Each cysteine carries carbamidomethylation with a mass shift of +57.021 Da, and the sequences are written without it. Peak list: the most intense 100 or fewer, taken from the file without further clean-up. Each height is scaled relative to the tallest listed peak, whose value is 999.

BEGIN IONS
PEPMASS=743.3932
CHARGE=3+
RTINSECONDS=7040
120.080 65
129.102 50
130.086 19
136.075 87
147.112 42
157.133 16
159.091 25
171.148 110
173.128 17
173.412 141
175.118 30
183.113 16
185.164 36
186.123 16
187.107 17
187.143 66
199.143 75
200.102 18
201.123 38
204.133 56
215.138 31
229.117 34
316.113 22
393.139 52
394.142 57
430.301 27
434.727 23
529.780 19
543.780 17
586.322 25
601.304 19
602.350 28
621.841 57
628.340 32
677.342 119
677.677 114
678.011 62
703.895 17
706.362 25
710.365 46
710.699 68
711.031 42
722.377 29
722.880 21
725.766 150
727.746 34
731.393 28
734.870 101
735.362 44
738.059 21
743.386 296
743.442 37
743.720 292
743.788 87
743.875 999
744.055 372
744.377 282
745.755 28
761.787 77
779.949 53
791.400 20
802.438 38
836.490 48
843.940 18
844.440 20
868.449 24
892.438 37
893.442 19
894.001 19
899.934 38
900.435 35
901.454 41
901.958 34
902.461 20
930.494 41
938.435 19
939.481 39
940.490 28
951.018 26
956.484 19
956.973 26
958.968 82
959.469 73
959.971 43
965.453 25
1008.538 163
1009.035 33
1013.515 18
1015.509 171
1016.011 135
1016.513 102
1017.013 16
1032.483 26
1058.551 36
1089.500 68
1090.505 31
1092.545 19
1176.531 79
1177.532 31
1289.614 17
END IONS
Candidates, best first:
#1 VVLDDKDYFLFRDGDILGK - 99%
Chemical formula: C103H158N24O31
Calculated monoisotopic mass: 2227.1525 Da
Matched intensity: 44%
Cleavages seen: 11 of 18
Stretches of unproven order: K6-D7, Y8-D13, G14-D15
Annotated peaks: 120.080 [imm. F] | 129.102 [y1-H2O] | 130.086 [y1-NH3] | 136.075 [imm. Y] | 147.112 [y1] | 171.148 [a2] | 186.123 [y2-H2O] | 187.107 [y2-NH3] | 199.143 [b2] | 204.133 [y2] | 430.301 [y4] | 602.350 [y6] | 677.342 [y17³⁺] | 677.677 [y17³⁺ isotope] | 678.011 [y17³⁺ 2nd isotope] | 710.365 [y18³⁺] | 710.699 [y18³⁺ isotope] | 711.031 [y18³⁺ 2nd isotope] | 722.377 [y12²⁺] | 722.880 [y12²⁺ isotope] | 743.386 [parent³⁺] | 743.720 [parent³⁺ isotope] | 744.055 [parent³⁺ 2nd isotope] | 843.940 [y14²⁺] | 844.440 [y14²⁺ isotope] | 899.934 [b15²⁺] | 900.435 [b15²⁺ isotope] | 901.454 [y15²⁺] | 901.958 [y15²⁺ isotope] | 902.461 [y15²⁺ 2nd isotope] | 956.484 [b16²⁺] | 958.968 [y16²⁺] | 959.469 [y16²⁺ isotope] | 959.971 [y16²⁺ 2nd isotope] | 1015.509 [y17²⁺] | 1016.011 [y17²⁺ isotope] | 1016.513 [y17²⁺ 2nd isotope] | 1017.013 [y17²⁺ 3rd isotope]

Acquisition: The sample is from Homo sapiens. Proteins were cut into peptides with trypsin. These are HCD spectra acquired on Orbitrap Fusion.